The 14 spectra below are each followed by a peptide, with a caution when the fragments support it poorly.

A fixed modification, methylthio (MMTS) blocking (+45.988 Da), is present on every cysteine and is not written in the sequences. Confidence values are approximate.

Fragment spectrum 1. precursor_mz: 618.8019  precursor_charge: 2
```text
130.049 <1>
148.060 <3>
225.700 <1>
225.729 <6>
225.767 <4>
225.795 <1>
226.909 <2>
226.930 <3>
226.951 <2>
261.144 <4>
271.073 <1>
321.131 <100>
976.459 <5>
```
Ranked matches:
* KITIADCGQLE [toss-up, 60%]
Peak annotations: 130.05 is y1-H2O+; 148.06 is y1+; 261.14 is y2+; 976.46 is b9+

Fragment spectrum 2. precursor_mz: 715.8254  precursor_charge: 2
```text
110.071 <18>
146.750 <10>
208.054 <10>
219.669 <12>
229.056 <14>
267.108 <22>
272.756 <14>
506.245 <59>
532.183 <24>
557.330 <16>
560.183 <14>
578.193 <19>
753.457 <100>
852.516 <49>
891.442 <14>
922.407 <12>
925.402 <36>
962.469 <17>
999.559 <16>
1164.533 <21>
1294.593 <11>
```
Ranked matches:
* HEELMLGDPCLK [very likely, 90%]
Modifications: only the fixed ones | Theoretical neutral mass: 1429.6404 Da | Precursor mass error: -2.9 ppm | Intensity explained: 33% | Backbone bonds with an ion: 3 of 11 | Protein: Bifunctional glutamate/proline--tRNA ligase (EPRS1, P07814) | Protein positions: 651-662 | Residues whose order the peaks leave open: H1-E2, E3-L4, M5-D8, P9-K12
Peak annotations: 110.07 is imm. H; 267.11 is b2+; 506.25 is y4+; 922.41 is y8+; 925.40 is b8+; 1164.53 is y10+

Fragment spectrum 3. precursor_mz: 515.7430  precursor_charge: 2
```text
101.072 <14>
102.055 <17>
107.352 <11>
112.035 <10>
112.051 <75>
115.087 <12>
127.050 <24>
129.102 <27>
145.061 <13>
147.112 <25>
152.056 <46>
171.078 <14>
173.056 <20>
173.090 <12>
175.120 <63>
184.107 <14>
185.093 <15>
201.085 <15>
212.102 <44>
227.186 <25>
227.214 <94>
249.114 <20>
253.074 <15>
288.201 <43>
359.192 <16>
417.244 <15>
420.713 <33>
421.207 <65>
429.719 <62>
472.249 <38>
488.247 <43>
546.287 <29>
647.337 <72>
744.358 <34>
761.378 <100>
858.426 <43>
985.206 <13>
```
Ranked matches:
* GDPNTEEIR [near certain, 99%]
Modifications: none | Theoretical neutral mass: 1029.4727 Da | Precursor mass error: -1.2 ppm | Intensity explained: 54% | Backbone bonds with an ion: 7 of 8 | Protein: Alpha-taxilin (TXLNA, P40222) | Protein positions: 138-146 | Residues whose order the peaks leave open: G1-D2
Peak annotations: 102.06 is imm. E; 145.06 is a2+; 173.06 is b2+; 175.12 is y1+; 184.11 is int. PN-CO; 212.10 is int. PN; 288.20 is y2+; 417.24 is y3+; 420.71 is y7-H2O++; 421.21 is y7-NH3++; 429.72 is y7++; 546.29 is y4+; 647.34 is y5+; 744.36 is y6-NH3+; 761.38 is y6+; 858.43 is y7+

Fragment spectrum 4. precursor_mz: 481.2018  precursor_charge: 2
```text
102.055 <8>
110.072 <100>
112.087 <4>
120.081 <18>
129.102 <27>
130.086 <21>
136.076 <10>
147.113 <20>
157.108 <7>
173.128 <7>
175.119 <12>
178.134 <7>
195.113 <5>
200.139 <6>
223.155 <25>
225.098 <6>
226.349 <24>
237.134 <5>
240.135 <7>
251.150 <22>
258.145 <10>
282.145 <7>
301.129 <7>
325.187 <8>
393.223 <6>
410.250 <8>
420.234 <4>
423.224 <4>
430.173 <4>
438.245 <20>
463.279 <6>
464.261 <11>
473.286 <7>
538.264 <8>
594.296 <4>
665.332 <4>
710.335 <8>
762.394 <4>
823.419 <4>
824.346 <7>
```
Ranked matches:
* HSCDALNR [very likely, 95%]
Modifications: only the fixed ones | Theoretical neutral mass: 960.3906 Da | Precursor mass error: -1.6 ppm | Intensity explained: 30% | Backbone bonds with an ion: 4 of 7 | Protein: Pyridoxal-dependent decarboxylase domain-containing protein 1 (PDXDC1, Q6P996) | Protein positions: 423-430 | Residues whose order the peaks leave open: C3-D4, A5-N7
Peak annotations: 110.07 is imm. H; 112.09 is imm. R-NH3; 157.11 is y1-H2O+; 175.12 is y1+; 225.10 is b2+; 473.29 is y4+; 824.35 is y7+

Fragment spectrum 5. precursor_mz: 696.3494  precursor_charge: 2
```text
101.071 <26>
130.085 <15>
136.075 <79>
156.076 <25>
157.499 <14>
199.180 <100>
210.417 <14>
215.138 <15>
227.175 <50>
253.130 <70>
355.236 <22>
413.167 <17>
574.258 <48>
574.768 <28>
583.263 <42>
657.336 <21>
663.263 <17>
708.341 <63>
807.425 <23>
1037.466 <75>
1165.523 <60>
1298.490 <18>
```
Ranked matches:
* ILQDDVACDIIK [very likely, 90%]
Modifications: only the fixed ones | Theoretical neutral mass: 1390.6836 Da | Precursor mass error: +0.4 ppm | Intensity explained: 59% | Backbone bonds with an ion: 3 of 11 | Protein: KRR1 small subunit processome component homolog (KRR1, Q13601) | Protein positions: 135-146 | Residues whose order the peaks leave open: D4-V6, A7-K12
Peak annotations: 101.07 is imm. Q; 130.09 is y1-NH3+; 199.18 is a2+; 227.18 is b2+; 355.24 is b3+; 574.26 is y10-H2O++; 583.26 is y10++; 708.34 is y6+; 1037.47 is y9+; 1165.52 is y10+

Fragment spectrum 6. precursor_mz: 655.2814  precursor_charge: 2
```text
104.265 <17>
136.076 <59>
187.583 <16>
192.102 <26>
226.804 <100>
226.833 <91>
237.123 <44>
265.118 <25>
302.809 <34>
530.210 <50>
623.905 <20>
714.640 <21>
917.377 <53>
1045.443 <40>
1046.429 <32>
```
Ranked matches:
* YTQSNSVCYAK [very likely, 90%]
Modifications: only the fixed ones | Theoretical neutral mass: 1308.5479 Da | Precursor mass error: +0.3 ppm | Intensity explained: 43% | Backbone bonds with an ion: 3 of 10 | Protein: Bifunctional purine biosynthesis protein ATIC (ATIC, P31939) | Protein positions: 427-437 | Residues whose order the peaks leave open: Y1-T2, S4-V7, C8-K11
Peak annotations: 136.08 is imm. Y; 237.12 is a2+; 265.12 is b2+; 530.21 is y4+; 917.38 is y8+; 1045.44 is y9+

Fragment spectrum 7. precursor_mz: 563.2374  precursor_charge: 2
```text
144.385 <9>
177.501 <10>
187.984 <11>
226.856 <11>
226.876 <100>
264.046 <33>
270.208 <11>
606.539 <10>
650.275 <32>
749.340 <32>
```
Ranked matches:
* CNIVCTQPR [very likely, 90%]
Modifications: only the fixed ones | Theoretical neutral mass: 1124.4599 Da | Precursor mass error: +0.3 ppm | Intensity explained: 38% | Backbone bonds with an ion: 3 of 8 | Protein: ATP-dependent RNA helicase DHX29 (DHX29, Q7Z478) | Protein positions: 623-631 | Residues whose order the peaks leave open: C1-N2, C5-R9
Peak annotations: 264.05 is b2+; 650.28 is y5+; 749.34 is y6+

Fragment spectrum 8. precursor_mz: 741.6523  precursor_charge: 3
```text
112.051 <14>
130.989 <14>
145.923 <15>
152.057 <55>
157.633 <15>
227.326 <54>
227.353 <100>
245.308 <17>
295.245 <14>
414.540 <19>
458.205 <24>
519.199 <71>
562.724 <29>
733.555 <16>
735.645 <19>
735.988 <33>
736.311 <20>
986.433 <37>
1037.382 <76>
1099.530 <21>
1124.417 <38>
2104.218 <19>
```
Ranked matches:
* KAEDIENDALSPEEQEECK [toss-up, 60%]
Peak annotations: 458.21 is b8++; 519.20 is y8++; 562.72 is y9++; 735.65 is parent-H2O+++; 735.99 is parent-NH3+++; 986.43 is b9+; 1037.38 is y8+; 1099.53 is b10+; 1124.42 is y9+

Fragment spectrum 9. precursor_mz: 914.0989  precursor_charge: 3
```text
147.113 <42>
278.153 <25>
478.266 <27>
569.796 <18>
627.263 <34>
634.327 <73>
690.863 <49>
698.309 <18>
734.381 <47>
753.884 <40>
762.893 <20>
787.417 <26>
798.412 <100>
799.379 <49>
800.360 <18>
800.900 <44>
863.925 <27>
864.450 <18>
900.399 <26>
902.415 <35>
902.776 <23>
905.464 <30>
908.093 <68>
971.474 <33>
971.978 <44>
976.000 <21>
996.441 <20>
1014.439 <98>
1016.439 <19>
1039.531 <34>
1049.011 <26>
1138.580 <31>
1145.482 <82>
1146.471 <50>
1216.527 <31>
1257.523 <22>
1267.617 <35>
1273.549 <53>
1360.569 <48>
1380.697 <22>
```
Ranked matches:
* FEALAAHDALVELSGAMNTTACSLMK [near certain, 99%]
Modifications: only the fixed ones | Theoretical neutral mass: 2739.2740 Da | Precursor mass error: +0.3 ppm | Intensity explained: 77% | Backbone bonds with an ion: 15 of 25 | Protein: Fumarate hydratase, mitochondrial (FH, P07954) | Protein positions: 312-337 | Residues whose order the peaks leave open: F1-L10, S23-L24
Peak annotations: 147.11 is y1+; 278.15 is y2+; 478.27 is y4+; 569.80 is b11++; 627.26 is y5+; 634.33 is b12++; 690.86 is b13++; 698.31 is y6+; 734.38 is b14++; 753.88 is b15-H2O++; 762.89 is b15++; 798.41 is b16++; 863.93 is b17++; 900.40 is y8+; 908.09 is parent-H2O+++; 971.47 is b19++; 971.98 is b19++ 13C; 996.44 is y9-H2O+; 1014.44 is y9+; 1039.53 is b10+; 1049.01 is b21-NH3++; 1138.58 is b11+; 1145.48 is y10+; 1216.53 is y11+; 1267.62 is b12+; 1273.55 is y12+; 1360.57 is y13+; 1380.70 is b13+

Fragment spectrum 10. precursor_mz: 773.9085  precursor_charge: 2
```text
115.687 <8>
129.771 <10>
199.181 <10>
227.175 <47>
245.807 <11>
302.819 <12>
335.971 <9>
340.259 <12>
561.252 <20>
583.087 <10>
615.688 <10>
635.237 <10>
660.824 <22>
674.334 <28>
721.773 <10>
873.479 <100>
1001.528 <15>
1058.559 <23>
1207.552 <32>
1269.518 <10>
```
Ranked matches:
* LLLCGGAPLSATTQR [very likely, 90%]
Modifications: only the fixed ones | Theoretical neutral mass: 1545.8007 Da | Precursor mass error: +1.1 ppm | Intensity explained: 70% | Backbone bonds with an ion: 5 of 14 | Protein: Fatty acid CoA ligase Acsl3 (ACSL3, O95573) | Protein positions: 447-461 | Residues whose order the peaks leave open: G6-A7, P8-R15
Peak annotations: 199.18 is a2+; 227.18 is b2+; 340.26 is b3+; 660.82 is y13++; 674.33 is b7+; 873.48 is y8+; 1001.53 is y10+; 1058.56 is y11+; 1207.55 is y12+

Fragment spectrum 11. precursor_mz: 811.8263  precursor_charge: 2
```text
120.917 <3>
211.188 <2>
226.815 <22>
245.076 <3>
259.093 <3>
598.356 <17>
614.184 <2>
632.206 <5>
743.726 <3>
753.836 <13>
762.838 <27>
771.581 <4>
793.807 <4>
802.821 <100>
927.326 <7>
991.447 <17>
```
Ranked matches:
* DEEEEEEEEKAEK [toss-up, 60%]
Peak annotations: 245.08 is b2+; 259.09 is int. EE; 614.18 is b5-H2O+; 632.21 is b5+; 802.82 is parent-H2O++; 991.45 is y8+

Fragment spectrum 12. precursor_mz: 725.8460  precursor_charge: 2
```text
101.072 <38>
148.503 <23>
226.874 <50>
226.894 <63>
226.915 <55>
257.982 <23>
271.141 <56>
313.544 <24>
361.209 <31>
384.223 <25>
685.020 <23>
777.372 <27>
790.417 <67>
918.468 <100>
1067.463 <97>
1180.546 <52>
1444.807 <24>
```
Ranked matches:
* AAQLCGAGMAAVVDK [very likely, 90%]
Modifications: only the fixed ones | Theoretical neutral mass: 1449.6778 Da | Precursor mass error: -0.3 ppm | Intensity explained: 60% | Backbone bonds with an ion: 5 of 14 | Protein: Hexokinase-1 (HK1, P19367) | Protein positions: 830-844 | Residues whose order the peaks leave open: A1-Q3, G6-A7, G8-V12, V13-K15
Peak annotations: 101.07 is imm. Q; 271.14 is b3+; 361.21 is y3+; 384.22 is b4+; 790.42 is y8+; 918.47 is y10+; 1067.46 is y11+; 1180.55 is y12+

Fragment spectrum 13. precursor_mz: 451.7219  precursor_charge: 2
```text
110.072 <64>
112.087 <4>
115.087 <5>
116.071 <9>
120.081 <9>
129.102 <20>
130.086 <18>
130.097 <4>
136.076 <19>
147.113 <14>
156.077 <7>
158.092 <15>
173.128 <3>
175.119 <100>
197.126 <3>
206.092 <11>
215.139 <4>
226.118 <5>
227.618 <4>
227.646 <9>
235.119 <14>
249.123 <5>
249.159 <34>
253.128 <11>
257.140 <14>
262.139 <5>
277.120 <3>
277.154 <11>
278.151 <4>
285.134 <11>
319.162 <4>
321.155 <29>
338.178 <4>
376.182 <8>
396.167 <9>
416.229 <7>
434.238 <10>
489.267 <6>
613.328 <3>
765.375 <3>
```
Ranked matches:
* HFELGGDK [near certain, 99%]
Modifications: none | Theoretical neutral mass: 901.4294 Da | Precursor mass error: -0.1 ppm | Intensity explained: 41% | Backbone bonds with an ion: 7 of 7 | Residues whose order the peaks leave open: none
Peak annotations: 110.07 is imm. H; 120.08 is imm. F; 129.10 is y1-H2O+; 130.09 is y1-NH3+; 147.11 is y1+; 257.14 is a2+; 262.14 is y2+; 285.13 is b2+; 319.16 is y3+; 321.16 is b6++; 376.18 is y4+; 396.17 is b3-H2O+; 489.27 is y5+; 765.38 is y7+

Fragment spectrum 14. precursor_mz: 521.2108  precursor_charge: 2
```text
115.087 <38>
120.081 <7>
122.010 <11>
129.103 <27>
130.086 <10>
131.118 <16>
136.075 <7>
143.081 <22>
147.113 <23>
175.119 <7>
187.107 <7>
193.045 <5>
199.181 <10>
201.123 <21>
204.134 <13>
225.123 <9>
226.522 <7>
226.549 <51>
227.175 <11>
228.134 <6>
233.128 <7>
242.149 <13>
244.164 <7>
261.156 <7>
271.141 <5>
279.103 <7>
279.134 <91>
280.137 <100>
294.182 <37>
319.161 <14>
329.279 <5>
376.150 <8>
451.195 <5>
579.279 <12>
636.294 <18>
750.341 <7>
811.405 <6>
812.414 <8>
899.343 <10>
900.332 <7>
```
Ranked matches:
* AACNGPYDGK [near certain, 99%]
Modifications: only the fixed ones | Theoretical neutral mass: 1040.4056 Da | Precursor mass error: +1.4 ppm | Intensity explained: 32% | Backbone bonds with an ion: 7 of 9 | Residues whose order the peaks leave open: P6-Y7
Peak annotations: 115.09 is a2+; 129.10 is y1-H2O+; 130.09 is y1-NH3+; 136.08 is imm. Y; 143.08 is b2+; 147.11 is y1+; 187.11 is y2-NH3+; 204.13 is y2+; 319.16 is y3+; 376.15 is int. PYD; 579.28 is y5+; 636.29 is y6+; 750.34 is y7+; 899.34 is y8+

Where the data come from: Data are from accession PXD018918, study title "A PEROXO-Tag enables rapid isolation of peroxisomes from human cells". Organism: Homo sapiens. The protein sample was treated with trypsin for digestion. Spectra from Q Exactive HF-X.